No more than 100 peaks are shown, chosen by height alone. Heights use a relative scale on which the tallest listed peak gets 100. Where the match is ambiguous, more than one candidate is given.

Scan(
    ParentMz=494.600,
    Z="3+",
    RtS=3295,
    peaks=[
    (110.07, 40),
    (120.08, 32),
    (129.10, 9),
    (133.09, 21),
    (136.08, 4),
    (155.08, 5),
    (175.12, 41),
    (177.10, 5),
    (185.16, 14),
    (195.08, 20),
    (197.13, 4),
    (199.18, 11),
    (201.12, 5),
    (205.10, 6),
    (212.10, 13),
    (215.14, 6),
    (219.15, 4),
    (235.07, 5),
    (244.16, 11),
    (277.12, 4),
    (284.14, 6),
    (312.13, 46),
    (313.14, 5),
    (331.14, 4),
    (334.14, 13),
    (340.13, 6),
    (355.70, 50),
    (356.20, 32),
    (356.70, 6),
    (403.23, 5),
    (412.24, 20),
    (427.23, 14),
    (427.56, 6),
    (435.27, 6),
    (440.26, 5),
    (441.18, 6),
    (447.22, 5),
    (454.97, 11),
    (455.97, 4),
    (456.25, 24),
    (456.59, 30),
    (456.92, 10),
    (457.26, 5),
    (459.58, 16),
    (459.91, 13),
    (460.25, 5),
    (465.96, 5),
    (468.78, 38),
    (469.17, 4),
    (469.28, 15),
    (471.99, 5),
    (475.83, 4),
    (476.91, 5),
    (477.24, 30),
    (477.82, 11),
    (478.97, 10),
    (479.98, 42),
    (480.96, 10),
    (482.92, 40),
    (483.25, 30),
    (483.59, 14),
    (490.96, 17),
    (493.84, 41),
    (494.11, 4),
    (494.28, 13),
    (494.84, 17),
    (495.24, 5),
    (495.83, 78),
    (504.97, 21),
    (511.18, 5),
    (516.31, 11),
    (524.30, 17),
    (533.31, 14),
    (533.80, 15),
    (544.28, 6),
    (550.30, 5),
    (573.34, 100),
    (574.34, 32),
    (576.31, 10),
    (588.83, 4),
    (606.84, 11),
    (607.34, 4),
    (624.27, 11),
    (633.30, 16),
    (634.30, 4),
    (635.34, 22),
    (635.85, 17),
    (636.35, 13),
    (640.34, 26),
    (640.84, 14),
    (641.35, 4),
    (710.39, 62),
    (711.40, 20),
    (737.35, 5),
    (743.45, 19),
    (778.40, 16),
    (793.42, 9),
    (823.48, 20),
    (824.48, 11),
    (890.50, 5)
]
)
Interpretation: NPGFEIIHGLLDR isolated at M+1 (fairly confident, 90%)
Theoretical neutral mass: 1479.7834 Da | Matched intensity: 48% | Neutral mass: 1480.778 Da (M+1 peak) | Order not shown by the fragments: L11-D12
Assignments: H immonium 110.07, F immonium 120.08, int(PG) 155.08, y1 175.12, int(GF-CO) 177.10, b2-NH3 195.08, int(GF) 205.10, b2 212.10, int(FE) 277.12, int(GFE) 334.14, y6++ 355.70, y6++ isotope 356.20, y6++ 2nd isotope 356.70, y3 403.23, y7++ 412.24, int(GFEI) 447.22, y12+++ 456.25, y12+++ isotope 456.59, y12+++ 2nd isotope 456.92, y12+++ 3rd isotope 457.26, y8++ 468.78, y8++ isotope 469.28, y4 516.31, y9-H2O++ 524.30, y9++ 533.31, y9++ isotope 533.80, int(PGFEI) 544.28, y5 573.34, y5 isotope 574.34, y10++ 606.84, y10++ isotope 607.34, y11++ 635.34, y6 710.39, y6 isotope 711.40, y7 823.48, y7 isotope 824.48

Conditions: The sample is from Homo sapiens. The proteins were cleaved with trypsin. Fragmentation technique: HCD.